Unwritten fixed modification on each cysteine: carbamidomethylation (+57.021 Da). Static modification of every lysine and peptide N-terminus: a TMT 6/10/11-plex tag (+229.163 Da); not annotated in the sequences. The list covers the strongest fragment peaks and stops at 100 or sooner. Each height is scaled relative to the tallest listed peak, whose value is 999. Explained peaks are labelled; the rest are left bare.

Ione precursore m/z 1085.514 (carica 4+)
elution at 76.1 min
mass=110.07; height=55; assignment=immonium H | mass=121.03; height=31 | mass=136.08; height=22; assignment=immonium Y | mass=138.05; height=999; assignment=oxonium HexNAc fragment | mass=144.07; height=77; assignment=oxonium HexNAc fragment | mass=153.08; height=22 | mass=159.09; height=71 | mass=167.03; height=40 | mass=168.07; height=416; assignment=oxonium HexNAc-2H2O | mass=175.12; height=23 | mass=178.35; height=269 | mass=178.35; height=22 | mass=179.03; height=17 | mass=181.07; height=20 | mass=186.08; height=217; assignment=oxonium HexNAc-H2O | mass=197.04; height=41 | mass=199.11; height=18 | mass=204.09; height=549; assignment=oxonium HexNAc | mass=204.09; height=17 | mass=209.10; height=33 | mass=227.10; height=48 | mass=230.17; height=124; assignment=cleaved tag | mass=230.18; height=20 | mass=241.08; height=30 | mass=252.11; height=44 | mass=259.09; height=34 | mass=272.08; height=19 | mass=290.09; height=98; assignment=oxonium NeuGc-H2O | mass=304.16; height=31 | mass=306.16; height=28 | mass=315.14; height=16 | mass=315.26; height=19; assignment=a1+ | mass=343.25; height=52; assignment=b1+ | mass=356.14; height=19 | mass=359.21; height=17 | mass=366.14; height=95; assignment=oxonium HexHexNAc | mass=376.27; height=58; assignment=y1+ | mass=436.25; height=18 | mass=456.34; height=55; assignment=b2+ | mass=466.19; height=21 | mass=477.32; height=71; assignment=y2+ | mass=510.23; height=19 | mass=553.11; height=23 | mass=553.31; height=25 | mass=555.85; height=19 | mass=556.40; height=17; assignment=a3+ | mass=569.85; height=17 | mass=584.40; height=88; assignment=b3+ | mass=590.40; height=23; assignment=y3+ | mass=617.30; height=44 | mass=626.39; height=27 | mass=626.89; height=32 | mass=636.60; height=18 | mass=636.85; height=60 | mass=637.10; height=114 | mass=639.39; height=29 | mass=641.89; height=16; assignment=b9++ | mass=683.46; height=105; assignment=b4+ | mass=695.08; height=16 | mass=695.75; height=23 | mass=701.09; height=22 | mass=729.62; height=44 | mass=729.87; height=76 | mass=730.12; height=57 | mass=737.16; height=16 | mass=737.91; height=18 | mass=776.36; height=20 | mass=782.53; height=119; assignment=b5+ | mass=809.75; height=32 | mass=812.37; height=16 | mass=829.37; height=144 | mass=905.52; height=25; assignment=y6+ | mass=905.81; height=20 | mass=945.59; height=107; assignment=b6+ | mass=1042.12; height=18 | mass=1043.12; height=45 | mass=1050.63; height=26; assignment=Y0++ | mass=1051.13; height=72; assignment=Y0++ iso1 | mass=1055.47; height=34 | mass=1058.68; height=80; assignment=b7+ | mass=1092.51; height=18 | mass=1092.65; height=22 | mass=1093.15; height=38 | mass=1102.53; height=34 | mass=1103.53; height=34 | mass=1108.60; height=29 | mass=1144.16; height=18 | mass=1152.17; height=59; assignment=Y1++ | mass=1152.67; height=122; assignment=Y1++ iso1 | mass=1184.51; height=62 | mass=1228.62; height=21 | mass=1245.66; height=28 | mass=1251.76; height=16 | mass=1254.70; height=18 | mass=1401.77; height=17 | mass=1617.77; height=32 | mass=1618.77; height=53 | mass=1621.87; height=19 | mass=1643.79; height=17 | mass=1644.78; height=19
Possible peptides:
1. LLQVVYLHSNN[+2236.7623]ITK at M+2 90%
Molecular formula: C175[13C]8H300N28[15N]2O88
Calculated monoisotopic mass: 4336.0131 Da
Explained intensity: 60%
Residues the ladder does not order: none

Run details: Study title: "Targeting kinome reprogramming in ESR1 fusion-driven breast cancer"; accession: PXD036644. The study covers Homo sapiens and Mus musculus. Experimental condition: material: patient-derived xenograft tumor; clinical group: ER-positive breast cancer; fraction: 04. Cleavage enzyme: trypsin. Spectra were recorded on LTQ Orbitrap using HCD fragmentation.